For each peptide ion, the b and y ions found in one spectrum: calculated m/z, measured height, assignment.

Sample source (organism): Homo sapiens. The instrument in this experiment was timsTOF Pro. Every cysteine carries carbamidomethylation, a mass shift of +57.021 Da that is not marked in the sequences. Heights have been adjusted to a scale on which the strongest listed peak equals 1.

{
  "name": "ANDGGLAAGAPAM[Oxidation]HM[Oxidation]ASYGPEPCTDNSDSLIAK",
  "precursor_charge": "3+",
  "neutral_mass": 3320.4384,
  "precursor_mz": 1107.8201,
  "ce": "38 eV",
  "moz": [331.234, 528.241, 599.278, 670.315, 733.409, 798.374, 802.367, 1001.425, 1262.543, 1295.026, 1298.062, 1320.610, 1326.572],
  "y": [0.461, 1.000, 0.400, 0.200, 0.356, 0.183, 0.591, 0.417, 0.400, 0.435, 0.383, 0.374, 0.235],
  "label": ["y3", "b6", "b7", "b8", "y7", "b10", "y15²⁺", "b21²⁺", "y23²⁺", "b26²⁺", "y24²⁺", "y12", "y25²⁺"]
}

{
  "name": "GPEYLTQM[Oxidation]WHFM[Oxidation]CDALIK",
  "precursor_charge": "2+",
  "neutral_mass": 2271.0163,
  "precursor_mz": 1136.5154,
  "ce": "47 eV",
  "moz": [284.124, 373.281, 444.318, 447.187, 559.345, 560.271, 661.319, 719.376, 789.378, 866.411, 936.413, 1013.479, 1122.492, 1150.538, 1406.620, 1483.653],
  "y": [0.515, 0.544, 0.618, 0.985, 1.000, 0.177, 0.412, 0.721, 0.338, 0.559, 0.735, 0.824, 0.691, 0.382, 0.323, 0.647],
  "label": ["b3", "y3", "y4", "b4", "y5", "b5", "b6", "y6", "b7", "y7", "b8", "y8", "b9", "y9", "b11", "y11"]
}

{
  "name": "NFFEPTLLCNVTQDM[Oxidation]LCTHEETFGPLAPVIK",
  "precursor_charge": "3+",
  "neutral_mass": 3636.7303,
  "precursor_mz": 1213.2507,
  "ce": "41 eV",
  "moz": [262.119, 409.187, 456.318, 538.230, 640.439, 736.330, 737.492, 849.414, 941.582, 962.498, 1234.040, 1335.640, 1338.627, 1451.711, 1550.761, 1591.717],
  "y": [0.333, 0.527, 0.398, 0.581, 0.548, 1.000, 0.161, 0.290, 0.118, 0.108, 0.237, 0.709, 0.677, 0.118, 0.312, 0.452],
  "label": ["b2", "b3", "y4", "b4", "y6", "b6", "y7", "b7", "y9", "b8", "b20²⁺", "b11", "y23²⁺", "y25²⁺", "y27²⁺", "b27²⁺"]
}

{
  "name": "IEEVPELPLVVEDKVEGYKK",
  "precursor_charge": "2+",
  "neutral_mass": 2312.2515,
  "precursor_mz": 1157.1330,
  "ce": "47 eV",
  "moz": [243.134, 372.177, 471.245, 495.293, 624.335, 697.340, 810.424, 851.499, 966.525, 1020.561, 1119.630, 1194.636, 1616.926],
  "y": [0.365, 1.000, 0.438, 0.321, 0.190, 0.212, 0.409, 0.365, 0.810, 0.241, 0.387, 0.423, 0.577],
  "label": ["b2", "b3", "b4", "y4", "y5", "b6", "b7", "y7", "y8", "b9", "b10", "y10", "y14"]
}

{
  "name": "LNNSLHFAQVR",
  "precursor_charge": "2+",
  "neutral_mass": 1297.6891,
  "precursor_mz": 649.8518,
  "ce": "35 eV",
  "moz": [228.134, 274.187, 342.177, 402.246, 429.209, 473.283, 542.293, 620.352, 679.352, 757.410, 826.421, 870.494, 897.458, 957.526, 1071.569, 1124.585, 1185.612],
  "y": [0.332, 0.324, 0.328, 0.383, 0.230, 0.938, 0.168, 1.000, 0.336, 0.832, 0.043, 0.512, 0.090, 0.418, 0.410, 0.129, 0.043],
  "label": ["b2", "y2", "b3", "y3", "b4", "y4", "b5", "y5", "b6", "y6", "b7", "y7", "b8", "y8", "y9", "b10", "y10"]
}

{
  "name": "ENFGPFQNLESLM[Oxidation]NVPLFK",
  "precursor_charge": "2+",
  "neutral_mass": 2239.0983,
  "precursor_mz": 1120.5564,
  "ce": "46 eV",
  "moz": [244.093, 294.181, 391.161, 407.265, 448.183, 504.318, 545.235, 603.386, 692.304, 717.429, 820.362, 864.465, 977.549, 1047.489, 1064.581, 1176.532, 1193.623, 1306.708, 1420.750],
  "y": [0.637, 0.081, 0.250, 0.541, 0.161, 1.000, 0.677, 0.210, 0.363, 0.306, 0.436, 0.081, 0.081, 0.097, 0.089, 0.436, 0.411, 0.387, 0.105],
  "label": ["b2", "y2", "b3", "y3", "b4", "y4", "b5", "y5", "b6", "y6", "b7", "y7", "y8", "b9", "y9", "b10", "y10", "y11", "y12"]
}

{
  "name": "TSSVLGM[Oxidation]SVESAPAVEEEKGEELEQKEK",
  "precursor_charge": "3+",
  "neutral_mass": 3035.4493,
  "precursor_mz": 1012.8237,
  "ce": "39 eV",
  "moz": [375.187, 488.271, 532.309, 545.293, 661.352, 779.360, 878.429, 936.465, 971.984, 1015.500, 1080.021, 1094.503, 1173.071, 1246.589, 1275.100, 1331.642, 1333.630],
  "y": [1.000, 0.511, 0.598, 0.478, 0.228, 0.739, 0.283, 0.826, 0.793, 0.402, 0.848, 0.261, 0.815, 0.446, 0.739, 0.467, 0.804],
  "label": ["b4", "b5", "y4", "b6", "y5", "b8", "b9", "y16²⁺", "y17²⁺", "y18²⁺", "y19²⁺", "b11", "y21²⁺", "y22²⁺", "y23²⁺", "y24²⁺", "b14"]
}

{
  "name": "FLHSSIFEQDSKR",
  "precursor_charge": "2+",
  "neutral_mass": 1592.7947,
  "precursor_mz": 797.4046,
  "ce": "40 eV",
  "moz": [390.246, 398.219, 485.251, 505.273, 572.283, 633.331, 685.367, 762.374, 909.442, 961.478, 1022.527, 1089.536, 1109.559, 1196.591, 1333.650, 1419.690],
  "y": [0.544, 1.000, 0.679, 0.393, 0.196, 0.562, 0.598, 0.464, 0.438, 0.411, 0.527, 0.179, 0.929, 0.536, 0.455, 0.205],
  "label": ["y3", "b3", "b4", "y4", "b5", "y5", "b6", "y6", "y7", "b8", "y8", "b9", "y9", "y10", "y11", "b12"]
}